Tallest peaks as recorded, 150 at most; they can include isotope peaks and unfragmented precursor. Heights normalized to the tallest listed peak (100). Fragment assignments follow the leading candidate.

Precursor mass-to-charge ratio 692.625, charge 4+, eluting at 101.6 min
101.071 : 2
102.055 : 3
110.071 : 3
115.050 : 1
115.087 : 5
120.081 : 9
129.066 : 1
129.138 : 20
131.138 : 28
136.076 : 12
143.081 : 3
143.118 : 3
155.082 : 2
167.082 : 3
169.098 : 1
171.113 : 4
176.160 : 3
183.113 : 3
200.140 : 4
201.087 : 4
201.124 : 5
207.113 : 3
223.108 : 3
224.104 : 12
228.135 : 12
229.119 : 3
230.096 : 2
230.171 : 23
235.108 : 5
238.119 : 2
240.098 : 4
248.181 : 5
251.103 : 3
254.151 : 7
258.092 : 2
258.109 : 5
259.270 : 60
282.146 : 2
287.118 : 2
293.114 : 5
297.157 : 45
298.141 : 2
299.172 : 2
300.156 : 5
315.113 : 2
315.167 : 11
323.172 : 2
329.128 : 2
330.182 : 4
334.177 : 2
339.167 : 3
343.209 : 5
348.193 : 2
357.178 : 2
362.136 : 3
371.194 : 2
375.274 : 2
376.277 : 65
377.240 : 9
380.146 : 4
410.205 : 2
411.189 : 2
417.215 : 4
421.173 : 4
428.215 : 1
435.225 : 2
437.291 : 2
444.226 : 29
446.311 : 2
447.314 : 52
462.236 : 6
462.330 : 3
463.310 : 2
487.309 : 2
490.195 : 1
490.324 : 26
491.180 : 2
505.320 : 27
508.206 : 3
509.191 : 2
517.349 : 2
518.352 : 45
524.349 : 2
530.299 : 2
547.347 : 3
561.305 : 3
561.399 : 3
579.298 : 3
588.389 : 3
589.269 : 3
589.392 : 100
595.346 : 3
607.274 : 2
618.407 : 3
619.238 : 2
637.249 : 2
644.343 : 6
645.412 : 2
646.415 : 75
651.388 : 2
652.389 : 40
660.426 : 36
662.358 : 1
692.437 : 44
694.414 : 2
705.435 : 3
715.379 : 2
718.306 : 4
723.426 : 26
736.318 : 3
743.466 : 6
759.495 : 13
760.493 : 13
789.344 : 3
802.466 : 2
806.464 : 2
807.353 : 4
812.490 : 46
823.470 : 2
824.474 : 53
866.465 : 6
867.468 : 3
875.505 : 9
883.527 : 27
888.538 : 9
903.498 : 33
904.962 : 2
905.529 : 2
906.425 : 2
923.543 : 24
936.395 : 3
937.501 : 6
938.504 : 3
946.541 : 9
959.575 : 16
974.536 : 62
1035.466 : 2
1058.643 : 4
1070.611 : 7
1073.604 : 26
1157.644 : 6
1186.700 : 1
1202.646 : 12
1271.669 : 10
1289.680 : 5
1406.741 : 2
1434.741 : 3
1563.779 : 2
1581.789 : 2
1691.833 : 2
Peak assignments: 376.28 = y1, 447.31 = y2, 518.35 = y3, 660.43 = y5, 759.50 = y6, 888.54 = y7, 959.58 = y8, 1058.64 = y9, 1186.70 = y10, 377.24 = b1, 490.32 = b2, 589.39 = b3, 646.42 = b4, 743.47 = b5, 903.50 = b6, 974.54 = b7, 1073.60 = b8, 1202.65 = b9, 1289.68 = b10, 1581.79 = b12, 1271.67 = b10-H2O, 1434.74 = b11-H2O, 1563.78 = b12-H2O, 1691.83 = b13-H2O, 462.33 = a2, 561.40 = a3, 875.51 = a6, 946.54 = a7, 115.09 = AA-CO internal, 143.08 = AA internal, 143.12 = AV-CO internal, 155.08 = GP internal, 171.11 = AV internal, 200.14 = QV-CO internal, 201.09 = AE internal, 201.12 = VE-CO internal, 223.11 = SY-CO internal, 228.14 = QV internal, 229.12 = VE internal, 230.10 = PC(cam)-CO internal, 240.10 = EQ-H2O internal, 251.10 = SY internal, 254.15 = VGP internal, 258.09 = PC(cam) internal, 258.11 = EQ internal, 282.15 = AVE-H2O internal, 293.11 = YE internal, 299.17 = QVA internal, 300.16 = AVE internal, 315.11 = GPC(cam) internal, 329.13 = PC(cam)A internal, 339.17 = EQV-H2O internal, 357.18 = EQV internal, 362.14 = ESY-H2O internal, 371.19 = AEVA internal, 380.15 = ESY internal, 421.17 = YEQ internal, 428.22 = EQVA internal, 508.21 = SYEQ internal, 509.19 = ESYE internal, 101.07 = imm. Q, 102.06 = imm. E, 120.08 = imm. F, 136.08 = imm. Y, 230.17 = tag ion, 129.14 = tag reporter, 131.14 = tag reporter
Best match: (tmt)-FIVGPC(cam)AVESYEQVAEVAAAAK(tmt) (confidence 99%)
Modified residues: a TMT 6/10/11-plex tag on the N-terminus, carbamidomethylation on C6 and a TMT 6/10/11-plex tag on K22 | Share of listed intensity explained: 57% | Bond coverage: 19 of 21 | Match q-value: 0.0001 | Source protein: Protein AroA(G) (aroA, P39912) | Protein positions: 121-142 | Taxon: Bacillus subtilis | Observed mass: 2766.471 Da

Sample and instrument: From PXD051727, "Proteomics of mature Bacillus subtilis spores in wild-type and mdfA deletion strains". The analysed material came from Bacillus subtilis PY79. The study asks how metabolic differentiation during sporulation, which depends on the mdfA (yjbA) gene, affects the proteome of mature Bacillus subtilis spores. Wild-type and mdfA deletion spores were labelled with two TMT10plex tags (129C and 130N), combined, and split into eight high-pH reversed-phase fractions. Sample conditions: strain: PY79; material: mature spores; extract: high pH reversed-phase peptide fraction; fraction: 5. The protein sample was treated with trypsin for digestion. MS instrument: Orbitrap Fusion.